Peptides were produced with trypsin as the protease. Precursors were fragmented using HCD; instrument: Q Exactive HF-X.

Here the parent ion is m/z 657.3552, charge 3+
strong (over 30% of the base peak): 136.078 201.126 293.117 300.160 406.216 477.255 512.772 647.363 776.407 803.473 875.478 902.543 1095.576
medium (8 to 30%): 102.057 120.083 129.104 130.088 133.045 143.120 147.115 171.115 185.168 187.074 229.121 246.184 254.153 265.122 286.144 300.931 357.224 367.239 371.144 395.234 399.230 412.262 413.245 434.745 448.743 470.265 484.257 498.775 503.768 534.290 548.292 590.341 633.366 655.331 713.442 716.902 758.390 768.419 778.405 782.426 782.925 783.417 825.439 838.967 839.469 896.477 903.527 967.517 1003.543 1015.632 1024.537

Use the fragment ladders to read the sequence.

The precursor m/z of 657.3552 at charge 3+ translates to a neutral mass of 1969.044 Da.

y series (read from the C-terminus; start 19.018, water plus a proton):
y1 147.115: +128.097 = K
y2 246.184: +99.069 = V
y3 406.216: +160.032 = C(+57.02)
y4 477.255: +71.039 = A
y5 590.341: +113.086 = L/I
y6 647.363: +57.022 = G
y7 776.407: +129.044 = E
y8 875.478: +99.071 = V
y(n) 1003.543: +128.065 = a gap that may be Q, or A + G (this step gives no order)
Interval from the last y ion to the full peptide (MH+): 966.51 = residues not identified by this step

We read the b series from the N-terminus, starting from a proton (1.007):
b(n) 655.331: +654.324 = residues not identified by this step
b(n) 768.419: +113.088 = L/I
b(n) 825.439: +57.020 = G
b(n) 896.477: +71.038 = A
b(n) 967.517: +71.040 = A
b(n) 1024.537: +57.020 = G
b(n) 1095.576: +71.039 = A

So far the sequence reads [gap 654.324]LGAAGAVEGLAC[Carbamidomethyl]VK, with masses in place of the unread parts. Any L could be I.

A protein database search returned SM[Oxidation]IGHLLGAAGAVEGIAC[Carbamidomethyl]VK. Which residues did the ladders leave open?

The gap of 654.324 is SM[Oxidation]IGHL, calculated 654.316.
The peptide's calculated mass is 1969.013 Da.

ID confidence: 98%
Ion assignments: 102.057 -> imm(E), 129.104 -> y1-H2O, 130.088 -> y1-NH3, 133.045 -> imm(C(cam)), 143.120 -> int IG-CO, 147.115 -> y1, 171.115 -> int IG, 201.126 -> int VE-CO, 229.121 -> int VE, 246.184 -> y2, 286.144 -> int VEG, 399.230 -> int VEGI, 406.216 -> y3, 448.743 -> b9^2, 477.255 -> y4, 484.257 -> b10^2, 503.768 -> b11-H2O^2, 512.772 -> b11^2, 548.292 -> b12^2, 590.341 -> y5, 647.363 -> y6, 655.331 -> b6, 758.390 -> y7-H2O, 768.419 -> b7, 776.407 -> y7, 782.925 -> b17^2, 825.439 -> b8, 875.478 -> y8, 896.477 -> b9, 967.517 -> b10, 1003.543 -> y10, 1024.537 -> b11, 1095.576 -> b12
Probable co-eluting peptide: EGILVGISSGAAIK, charge 2, m/z 657.89; its peaks: 187.074 -> b2, 300.160 -> b3, 413.245 -> b4, 633.366 -> y7, 803.473 -> y9, 902.543 -> y10, 1015.632 -> y11